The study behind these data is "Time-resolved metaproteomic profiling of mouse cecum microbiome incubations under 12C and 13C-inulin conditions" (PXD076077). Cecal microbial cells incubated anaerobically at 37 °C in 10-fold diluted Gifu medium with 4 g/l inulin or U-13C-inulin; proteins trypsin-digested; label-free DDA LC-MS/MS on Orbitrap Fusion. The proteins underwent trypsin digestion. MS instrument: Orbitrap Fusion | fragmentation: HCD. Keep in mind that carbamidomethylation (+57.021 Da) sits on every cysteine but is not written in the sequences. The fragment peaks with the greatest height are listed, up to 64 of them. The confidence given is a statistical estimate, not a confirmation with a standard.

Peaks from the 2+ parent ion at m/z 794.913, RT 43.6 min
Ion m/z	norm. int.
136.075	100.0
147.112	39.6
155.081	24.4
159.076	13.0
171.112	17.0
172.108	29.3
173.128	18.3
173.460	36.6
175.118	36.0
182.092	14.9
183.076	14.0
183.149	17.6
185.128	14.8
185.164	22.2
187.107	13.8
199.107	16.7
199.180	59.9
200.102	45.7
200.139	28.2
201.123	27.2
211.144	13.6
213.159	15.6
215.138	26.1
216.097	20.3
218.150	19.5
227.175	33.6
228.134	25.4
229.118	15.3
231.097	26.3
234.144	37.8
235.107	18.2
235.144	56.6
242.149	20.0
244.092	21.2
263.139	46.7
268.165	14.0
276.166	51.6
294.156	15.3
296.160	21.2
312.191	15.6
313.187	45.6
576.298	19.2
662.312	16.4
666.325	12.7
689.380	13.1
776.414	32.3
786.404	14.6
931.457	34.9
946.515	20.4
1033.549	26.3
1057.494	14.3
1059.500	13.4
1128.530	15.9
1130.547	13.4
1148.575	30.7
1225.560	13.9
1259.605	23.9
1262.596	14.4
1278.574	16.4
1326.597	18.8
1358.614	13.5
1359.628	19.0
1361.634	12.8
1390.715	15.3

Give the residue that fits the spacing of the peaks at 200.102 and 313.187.
The interval measures 113.085 and matches leucine or isoleucine (L/I), residue mass 113.084.

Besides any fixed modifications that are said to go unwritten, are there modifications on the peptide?
No.

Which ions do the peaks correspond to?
{"y1": 147.112, "a2": 172.108, "b2-H2O": 182.092, "b2-NH3": 183.076, "b2": 200.102, "y2": 234.144, "b3-NH3": 296.160, "b3": 313.187, "y5": 576.298, "y6": 689.380, "y7": 776.414, "prec-NH3++": 786.404, "y9": 946.515, "y10": 1033.549, "y11": 1148.575, "b12-NH3": 1225.560, "y12-NH3": 1259.605}

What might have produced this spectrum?
QALQDSGLSINDISK
Estimated confidence: 0.99

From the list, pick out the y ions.
y1, y2, y5, y6, y7, y9, y10 and y11.

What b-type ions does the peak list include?
b2 and b3.